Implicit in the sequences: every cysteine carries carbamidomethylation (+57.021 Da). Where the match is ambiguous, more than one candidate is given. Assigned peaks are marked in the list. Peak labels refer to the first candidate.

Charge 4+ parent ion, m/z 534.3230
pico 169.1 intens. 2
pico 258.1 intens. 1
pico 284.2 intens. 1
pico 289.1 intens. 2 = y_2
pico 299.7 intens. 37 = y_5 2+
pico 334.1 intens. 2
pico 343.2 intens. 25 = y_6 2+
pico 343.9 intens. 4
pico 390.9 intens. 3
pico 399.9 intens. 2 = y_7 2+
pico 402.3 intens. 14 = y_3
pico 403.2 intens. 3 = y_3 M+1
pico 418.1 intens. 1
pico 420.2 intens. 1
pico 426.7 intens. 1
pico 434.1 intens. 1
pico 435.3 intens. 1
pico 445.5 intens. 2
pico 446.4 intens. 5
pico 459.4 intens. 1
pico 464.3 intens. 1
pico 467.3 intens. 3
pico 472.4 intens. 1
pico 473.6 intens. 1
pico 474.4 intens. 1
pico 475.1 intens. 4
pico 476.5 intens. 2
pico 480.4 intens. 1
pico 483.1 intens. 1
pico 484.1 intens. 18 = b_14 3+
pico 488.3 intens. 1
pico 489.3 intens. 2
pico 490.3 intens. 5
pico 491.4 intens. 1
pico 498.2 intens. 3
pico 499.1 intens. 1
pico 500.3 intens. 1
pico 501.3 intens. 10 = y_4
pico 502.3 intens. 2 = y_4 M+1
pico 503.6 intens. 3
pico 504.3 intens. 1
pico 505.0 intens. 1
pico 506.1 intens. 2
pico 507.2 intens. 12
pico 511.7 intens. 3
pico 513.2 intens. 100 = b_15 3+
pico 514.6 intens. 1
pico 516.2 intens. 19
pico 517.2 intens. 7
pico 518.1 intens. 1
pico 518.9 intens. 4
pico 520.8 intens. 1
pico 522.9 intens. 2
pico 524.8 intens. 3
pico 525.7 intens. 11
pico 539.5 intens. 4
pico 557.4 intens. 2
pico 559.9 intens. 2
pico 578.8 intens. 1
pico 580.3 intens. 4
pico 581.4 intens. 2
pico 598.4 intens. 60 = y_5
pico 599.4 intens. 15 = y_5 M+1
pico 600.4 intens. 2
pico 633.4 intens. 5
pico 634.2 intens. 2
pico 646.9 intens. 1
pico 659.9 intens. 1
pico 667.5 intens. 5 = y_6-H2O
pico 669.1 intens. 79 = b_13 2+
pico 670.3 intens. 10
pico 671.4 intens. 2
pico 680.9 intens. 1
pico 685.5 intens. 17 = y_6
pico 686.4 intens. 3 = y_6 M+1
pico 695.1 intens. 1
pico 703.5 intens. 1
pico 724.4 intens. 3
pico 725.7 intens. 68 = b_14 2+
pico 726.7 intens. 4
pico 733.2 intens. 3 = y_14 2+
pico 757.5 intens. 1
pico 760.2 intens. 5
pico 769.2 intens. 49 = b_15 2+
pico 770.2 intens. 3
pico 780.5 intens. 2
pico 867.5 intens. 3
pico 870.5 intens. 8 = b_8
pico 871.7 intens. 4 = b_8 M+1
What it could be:
1. RTPTTLSIKPLGAISPVLNR: 99%
PTMs: none
Share of listed intensity explained: 73%
Cleavages seen: 8 of 19
Measured neutral mass: 2133.263 Da
Residues whose order the peaks leave open: R1-L6, S7-I8, K9-A13, N19-R20

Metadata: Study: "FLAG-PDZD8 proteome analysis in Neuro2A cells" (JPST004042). Sample: Mus musculus. The proteins underwent trypsin digestion. Data were collected on LTQ Orbitrap. Low-resolution MS/MS; allow 0.5 m/z on fragment masses.